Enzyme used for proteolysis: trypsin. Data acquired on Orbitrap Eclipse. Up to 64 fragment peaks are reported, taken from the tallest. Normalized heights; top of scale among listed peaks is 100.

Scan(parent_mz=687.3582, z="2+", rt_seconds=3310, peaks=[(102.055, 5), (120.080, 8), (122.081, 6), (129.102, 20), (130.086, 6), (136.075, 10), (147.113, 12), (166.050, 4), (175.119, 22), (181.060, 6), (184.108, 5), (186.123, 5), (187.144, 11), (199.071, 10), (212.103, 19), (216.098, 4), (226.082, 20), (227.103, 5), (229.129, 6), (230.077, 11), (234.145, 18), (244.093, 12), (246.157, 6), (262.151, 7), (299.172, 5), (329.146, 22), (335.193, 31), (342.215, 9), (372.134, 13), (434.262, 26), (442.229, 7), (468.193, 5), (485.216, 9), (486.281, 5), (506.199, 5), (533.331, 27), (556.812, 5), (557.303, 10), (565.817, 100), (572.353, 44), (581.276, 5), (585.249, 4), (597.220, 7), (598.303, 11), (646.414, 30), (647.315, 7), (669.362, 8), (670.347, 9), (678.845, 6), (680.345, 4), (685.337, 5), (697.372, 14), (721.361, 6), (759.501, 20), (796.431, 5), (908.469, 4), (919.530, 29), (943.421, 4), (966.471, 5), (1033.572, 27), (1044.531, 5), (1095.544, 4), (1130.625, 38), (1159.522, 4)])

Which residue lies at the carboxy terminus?
Lysine, i.e. K.

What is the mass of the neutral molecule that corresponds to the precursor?
1372.702 Da, found by subtracting 1.00728 from the m/z and multiplying the difference by 2.

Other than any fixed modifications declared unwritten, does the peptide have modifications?
Modified: yes (carbamidomethylation on C5).

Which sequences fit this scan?
1. ENPNC(cam)LLVVTSK 0.99

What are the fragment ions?
a1: 102.055
y1-H2O: 129.102
y1-NH3: 130.086
y1: 147.113
int(NP-CO): 184.108
int(NP): 212.103
a2: 216.098
b2-H2O: 226.082
y2: 234.145
b2: 244.093
y3: 335.193
int(PNC(cam)): 372.134
y4: 434.262
int(PNC(cam)L): 485.216
y5: 533.331
y10-H2O^2+: 556.812
y10-NH3^2+: 557.303
y10^2+: 565.817
int(PNC(cam)LL): 598.303
y6: 646.414
precursor-NH3^2+: 678.845
int(PNC(cam)LLV): 697.372
y7: 759.501
y8: 919.530
y9: 1033.572
y10: 1130.625

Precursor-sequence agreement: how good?
m/z (calc) = 687.3583; error = -0.1 ppm.

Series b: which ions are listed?
b2.

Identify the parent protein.
Embryogenesis-associated protein emb8 (KIW84_075012, A0A9D4VTU9, Pisum sativum), residues 360 to 371.